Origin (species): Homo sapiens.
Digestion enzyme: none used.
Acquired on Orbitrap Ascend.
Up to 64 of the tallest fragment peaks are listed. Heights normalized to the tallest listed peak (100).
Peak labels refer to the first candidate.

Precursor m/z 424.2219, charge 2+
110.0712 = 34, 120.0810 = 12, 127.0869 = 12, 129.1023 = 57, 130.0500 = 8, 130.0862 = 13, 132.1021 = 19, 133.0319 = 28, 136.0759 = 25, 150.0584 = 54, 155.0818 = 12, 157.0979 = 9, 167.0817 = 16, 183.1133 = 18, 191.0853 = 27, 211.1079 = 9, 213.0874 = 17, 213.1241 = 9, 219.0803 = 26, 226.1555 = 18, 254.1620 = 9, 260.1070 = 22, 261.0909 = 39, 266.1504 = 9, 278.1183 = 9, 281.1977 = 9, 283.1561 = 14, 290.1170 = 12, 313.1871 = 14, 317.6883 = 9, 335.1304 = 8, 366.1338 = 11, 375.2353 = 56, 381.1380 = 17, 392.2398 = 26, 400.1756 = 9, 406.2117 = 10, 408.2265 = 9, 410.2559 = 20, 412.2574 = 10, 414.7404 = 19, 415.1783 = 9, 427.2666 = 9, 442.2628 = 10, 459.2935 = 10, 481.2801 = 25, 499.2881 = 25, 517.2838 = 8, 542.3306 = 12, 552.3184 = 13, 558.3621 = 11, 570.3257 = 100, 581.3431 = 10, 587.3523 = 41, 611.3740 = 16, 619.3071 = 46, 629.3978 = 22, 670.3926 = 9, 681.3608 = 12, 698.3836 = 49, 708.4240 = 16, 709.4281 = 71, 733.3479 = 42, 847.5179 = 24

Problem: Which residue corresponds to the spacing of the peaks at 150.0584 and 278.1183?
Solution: Delta = 128.0599; match: glutamine (Q) (residue mass 128.0586).

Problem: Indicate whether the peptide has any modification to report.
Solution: No modifications to list.

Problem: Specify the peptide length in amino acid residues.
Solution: 8 amino acid residues.

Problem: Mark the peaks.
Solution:
m/z 150.0584: y1 +M
m/z 278.1183: y2 +Q
m/z 226.1555: b2 +KP
m/z 313.1871: b3 +S
m/z 412.2574: b4 +V
m/z 499.2881: b5 +S
m/z 570.3257: b6 +A
m/z 698.3836: b7 +Q
m/z 260.1070: y2-H2O
m/z 261.0909: y2-NH3
m/z 481.2801: b5-H2O
m/z 552.3184: b6-H2O
m/z 681.3608: b7-NH3
m/z 542.3306: a6
m/z 670.3926: a7

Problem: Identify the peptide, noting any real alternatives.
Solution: KPSVSAQM 99%